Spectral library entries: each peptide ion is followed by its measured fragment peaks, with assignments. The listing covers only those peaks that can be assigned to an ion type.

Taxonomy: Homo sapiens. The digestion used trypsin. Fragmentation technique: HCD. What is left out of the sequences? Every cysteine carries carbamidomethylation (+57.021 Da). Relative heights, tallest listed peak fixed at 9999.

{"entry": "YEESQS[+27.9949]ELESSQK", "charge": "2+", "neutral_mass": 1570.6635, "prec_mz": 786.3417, "peaks": [[136.08,8650,"immonium Y"],[147.11,1037,"y1"],[216.10,1033,"internal-SQ"],[265.12,9869,"a2"],[293.11,9999,"b2"],[422.16,1407,"b3"],[449.23,4800,"y4"],[578.28,3391,"y5"],[691.37,1920,"y6"],[820.42,1051,"y7"],[935.43,3526,"y8"],[1046.46,1008,"y9-NH3"],[1063.48,1912,"y9"],[1150.53,4198,"y10"],[1261.55,967,"y11-H2O"],[1279.56,3472,"y11"]]}
Posterior probability: 0.90